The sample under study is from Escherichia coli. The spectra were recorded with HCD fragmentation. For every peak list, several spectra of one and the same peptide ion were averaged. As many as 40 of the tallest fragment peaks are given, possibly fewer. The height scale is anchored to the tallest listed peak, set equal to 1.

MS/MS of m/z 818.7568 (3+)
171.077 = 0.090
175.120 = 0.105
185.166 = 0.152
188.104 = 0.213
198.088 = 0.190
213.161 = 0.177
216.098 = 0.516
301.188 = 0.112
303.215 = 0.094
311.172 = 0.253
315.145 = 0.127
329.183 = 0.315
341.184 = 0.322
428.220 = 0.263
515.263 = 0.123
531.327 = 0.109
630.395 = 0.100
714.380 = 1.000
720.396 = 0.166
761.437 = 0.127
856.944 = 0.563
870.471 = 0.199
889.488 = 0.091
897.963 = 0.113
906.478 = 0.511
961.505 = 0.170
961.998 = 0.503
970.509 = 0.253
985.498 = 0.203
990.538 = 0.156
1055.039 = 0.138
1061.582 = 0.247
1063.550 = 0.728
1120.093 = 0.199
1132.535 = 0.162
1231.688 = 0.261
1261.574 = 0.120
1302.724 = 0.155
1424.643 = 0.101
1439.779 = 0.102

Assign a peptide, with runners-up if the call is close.
NTLWQVGTDHAGIATQMVVERK, 0.99

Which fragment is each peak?
188.104 [a2], 198.088 [b2-H2O], 216.098 [b2], 301.188 [a3], 303.215 [y2], 311.172 [b3-H2O], 315.145 [int. WQ], 329.183 [b3], 515.263 [b4], 531.327 [y4], 630.395 [y5], 720.396 [y13++], 761.437 [y6], 856.944 [y16++], 889.488 [y7], 897.963 [y17-NH3++], 906.478 [y17++], 961.505 [y18-H2O++], 961.998 [y18-NH3++], 970.509 [y18++], 990.538 [y8], 1055.039 [y19-NH3++], 1061.582 [y9], 1063.550 [y19++], 1120.093 [y20++], 1231.688 [y11], 1302.724 [y12], 1439.779 [y13]

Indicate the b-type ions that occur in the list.
b2, b3 and b4.

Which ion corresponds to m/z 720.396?
Peak m/z 720.396 -> y13++: the last 13 residues (HAGIATQMVVERK), charge 2+.

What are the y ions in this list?
y2, y4, y5, y6, y7, y8, y9, y11, y12, y13, y16, y17, y18, y19 and y20.

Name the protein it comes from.
Valine--tRNA ligase (valS, P07118), residues 72 to 93.